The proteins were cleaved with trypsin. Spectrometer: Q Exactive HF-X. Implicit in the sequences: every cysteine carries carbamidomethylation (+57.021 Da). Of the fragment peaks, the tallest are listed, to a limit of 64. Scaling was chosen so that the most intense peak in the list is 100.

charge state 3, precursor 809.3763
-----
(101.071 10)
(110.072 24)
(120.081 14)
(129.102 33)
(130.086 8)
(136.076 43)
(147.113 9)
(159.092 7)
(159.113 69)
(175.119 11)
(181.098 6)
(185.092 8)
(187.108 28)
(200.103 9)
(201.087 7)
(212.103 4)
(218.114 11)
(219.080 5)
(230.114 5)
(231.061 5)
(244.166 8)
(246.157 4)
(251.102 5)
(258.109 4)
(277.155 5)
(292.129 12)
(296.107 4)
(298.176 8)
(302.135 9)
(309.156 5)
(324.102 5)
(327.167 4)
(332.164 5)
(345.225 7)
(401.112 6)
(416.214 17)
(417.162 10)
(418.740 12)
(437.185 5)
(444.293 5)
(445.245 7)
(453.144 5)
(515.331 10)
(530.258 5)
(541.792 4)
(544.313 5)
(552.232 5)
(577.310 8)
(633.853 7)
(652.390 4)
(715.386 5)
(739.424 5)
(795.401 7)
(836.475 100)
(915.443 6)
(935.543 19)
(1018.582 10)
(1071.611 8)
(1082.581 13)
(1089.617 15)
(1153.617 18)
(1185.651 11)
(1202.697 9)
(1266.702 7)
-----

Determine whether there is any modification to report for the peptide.
Yes, the peptide is modified: oxidation on M12.

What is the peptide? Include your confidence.
1) SVDDYQECYLAM[Oxidation]VPSHAVVAR 99%

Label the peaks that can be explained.
175.12 (y1), 246.16 (y2), 345.23 (y3), 444.29 (y4), 515.33 (y5), 652.39 (y6), 739.42 (y7), 836.48 (y8), 418.74 (y8++), 935.54 (y9), 1082.58 (y10), 541.79 (y10++), 1153.62 (y11), 577.31 (y11++), 1266.70 (y12), 633.85 (y12++), 715.39 (y13++), 795.40 (y14++), 187.11 (b2), 302.14 (b3), 417.16 (b4), 1018.58 (y10-CH4SO), 1089.62 (y11-CH4SO), 1202.70 (y12-CH4SO), 915.44 (y16-NH3++), 159.11 (a2), 185.09 (int(PS)), 219.08 (int(AM[Oxidation])), 230.11 (int(QE-CO)), 231.06 (int(DD)), 258.11 (int(QE)), 277.16 (int(YL)), 292.13 (int(YQ)), 296.11 (int(CY-CO)), 324.10 (int(CY)), 332.16 (int(LAM[Oxidation])), 437.19 (int(CYL)), 453.14 (int(ECY)), 101.07 (Imm-Q), 110.07 (Imm-H), 136.08 (Imm-Y)

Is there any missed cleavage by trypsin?
The peptide contains none.

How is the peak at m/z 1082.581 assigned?
The signal at m/z 1082.581 corresponds to y10, namely the last 10 residues (MVPSHAVVAR), charge 1+.

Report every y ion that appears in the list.
y1, y2, y3, y4, y5, y6, y7, y8, y9, y10, y11, y12, y13 and y14.